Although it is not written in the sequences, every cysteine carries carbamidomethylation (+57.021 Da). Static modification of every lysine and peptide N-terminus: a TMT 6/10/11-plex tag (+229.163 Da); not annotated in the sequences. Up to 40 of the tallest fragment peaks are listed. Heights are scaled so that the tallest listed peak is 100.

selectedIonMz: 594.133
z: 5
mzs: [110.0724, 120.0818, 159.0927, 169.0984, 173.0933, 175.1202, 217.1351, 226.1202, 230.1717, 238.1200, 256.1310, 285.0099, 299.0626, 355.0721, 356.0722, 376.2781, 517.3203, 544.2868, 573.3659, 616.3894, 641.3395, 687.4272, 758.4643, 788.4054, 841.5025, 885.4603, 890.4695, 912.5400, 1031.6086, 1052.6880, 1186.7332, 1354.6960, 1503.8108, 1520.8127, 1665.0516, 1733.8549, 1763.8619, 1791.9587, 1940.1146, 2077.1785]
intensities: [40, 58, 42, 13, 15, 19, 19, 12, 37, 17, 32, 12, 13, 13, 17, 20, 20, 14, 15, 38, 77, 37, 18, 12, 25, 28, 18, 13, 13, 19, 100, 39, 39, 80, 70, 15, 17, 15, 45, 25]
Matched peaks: [(175.1202, "y1 +R"), (1052.6880, "y6"), (1940.1146, "y14"), (2077.1785, "y15 +H"), (573.3659, "b3 +MVL"), (890.4695, "b6 +MAD"), (110.0724, "imm(H)"), (120.0818, "imm(F)"), (230.1717, "intact tag")]
Peptide: MVLMADHPVRGEPHDFIIFKR - highly likely, 90%
Mods: only the fixed ones; Monoisotopic mass: 2965.6188 Da; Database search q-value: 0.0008

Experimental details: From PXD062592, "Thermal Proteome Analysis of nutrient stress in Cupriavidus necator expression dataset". Organism of origin: Cupriavidus necator H16. Sample conditions: strain: H16; material: cells. Cleavage enzyme: trypsin. Acquired on Q Exactive. The peak lists were processed by MaxQuant, which moves fragments of known charge to their 1+ m/z.